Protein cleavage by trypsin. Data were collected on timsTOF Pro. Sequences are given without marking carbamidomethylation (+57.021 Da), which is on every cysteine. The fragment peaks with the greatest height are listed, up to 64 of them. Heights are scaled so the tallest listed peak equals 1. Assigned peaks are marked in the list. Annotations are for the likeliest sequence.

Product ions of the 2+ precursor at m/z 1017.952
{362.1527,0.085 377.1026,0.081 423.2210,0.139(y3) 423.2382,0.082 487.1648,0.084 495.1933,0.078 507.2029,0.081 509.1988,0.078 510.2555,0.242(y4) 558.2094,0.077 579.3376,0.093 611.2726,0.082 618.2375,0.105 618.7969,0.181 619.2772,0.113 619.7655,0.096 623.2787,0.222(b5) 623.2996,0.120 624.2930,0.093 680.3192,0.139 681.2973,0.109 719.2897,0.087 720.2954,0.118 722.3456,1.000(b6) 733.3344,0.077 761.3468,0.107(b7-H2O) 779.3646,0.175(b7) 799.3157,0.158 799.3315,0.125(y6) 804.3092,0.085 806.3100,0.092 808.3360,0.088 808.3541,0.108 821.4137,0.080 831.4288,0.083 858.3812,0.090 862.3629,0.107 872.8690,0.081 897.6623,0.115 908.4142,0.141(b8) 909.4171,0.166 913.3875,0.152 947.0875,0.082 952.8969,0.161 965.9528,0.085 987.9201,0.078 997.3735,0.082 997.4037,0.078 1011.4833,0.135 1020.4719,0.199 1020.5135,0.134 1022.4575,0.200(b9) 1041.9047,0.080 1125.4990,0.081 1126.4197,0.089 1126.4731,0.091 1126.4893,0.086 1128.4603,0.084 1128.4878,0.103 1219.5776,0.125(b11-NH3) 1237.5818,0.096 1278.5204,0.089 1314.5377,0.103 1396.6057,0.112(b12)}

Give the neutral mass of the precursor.
(m/z − 1.00728) × 2 = 2033.889 Da.

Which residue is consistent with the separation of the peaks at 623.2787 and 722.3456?
The peaks are 99.0669 apart, matching valine (V) with residue mass 99.0684.

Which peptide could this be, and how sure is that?
IVCSYVGENTLCESQYL
Estimated probability: 99%
Other candidates: none in contention

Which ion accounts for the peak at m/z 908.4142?
That's b8 at m/z 908.4142, in other words the first 8 residues (IVCSYVGE), charge 1+.

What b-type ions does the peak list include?
b5, b6, b7, b8, b9 and b12.